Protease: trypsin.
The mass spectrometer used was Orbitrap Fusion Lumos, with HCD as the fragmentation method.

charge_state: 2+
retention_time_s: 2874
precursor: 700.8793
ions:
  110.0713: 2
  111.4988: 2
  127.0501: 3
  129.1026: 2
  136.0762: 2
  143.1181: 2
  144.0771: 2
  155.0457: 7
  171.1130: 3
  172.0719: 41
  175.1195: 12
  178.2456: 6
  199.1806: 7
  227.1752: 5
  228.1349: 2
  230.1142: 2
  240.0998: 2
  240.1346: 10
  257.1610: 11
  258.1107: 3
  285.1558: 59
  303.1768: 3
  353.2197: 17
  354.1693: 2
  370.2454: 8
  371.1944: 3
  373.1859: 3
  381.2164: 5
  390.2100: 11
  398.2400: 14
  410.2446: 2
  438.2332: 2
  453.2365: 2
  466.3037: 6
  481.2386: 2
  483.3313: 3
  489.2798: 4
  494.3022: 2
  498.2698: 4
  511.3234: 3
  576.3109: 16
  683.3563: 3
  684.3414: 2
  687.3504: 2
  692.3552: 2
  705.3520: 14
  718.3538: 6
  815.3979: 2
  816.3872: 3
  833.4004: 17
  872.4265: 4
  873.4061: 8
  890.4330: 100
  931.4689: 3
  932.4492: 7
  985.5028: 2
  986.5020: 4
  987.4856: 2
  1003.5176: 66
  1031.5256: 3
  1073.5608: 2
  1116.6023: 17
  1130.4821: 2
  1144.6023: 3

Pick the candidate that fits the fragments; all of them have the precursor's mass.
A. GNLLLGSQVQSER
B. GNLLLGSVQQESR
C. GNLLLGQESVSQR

Answer: C
The counts of b and y ions that match are 9 for A, 9 for B and 13 for C.

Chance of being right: 99%
Peak assignments: 143.1181 is internal LG-CO; 144.0771 is a2; 155.0457 is b2-NH3; 171.1130 is internal LG; 172.0719 is b2; 175.1195 is y1; 199.1806 is internal LL-CO; 227.1752 is internal LL; 228.1349 is internal NL; 230.1142 is internal QE-CO; 240.0998 is internal QE-H2O; 257.1610 is a3; 258.1107 is internal QE; 285.1558 is b3; 303.1768 is y2; 370.2454 is a4; 373.1859 is y3-NH3; 381.2164 is b4-NH3; 390.2100 is y3; 398.2400 is b4; 483.3313 is a5; 489.2798 is y4; 494.3022 is b5-NH3; 511.3234 is b5; 576.3109 is y5; 705.3520 is y6; 815.3979 is y7-H2O; 816.3872 is y7-NH3; 872.4265 is y8-H2O; 873.4061 is y8-NH3; 890.4330 is y8; 985.5028 is y9-H2O; 1003.5176 is y9; 1116.6023 is y10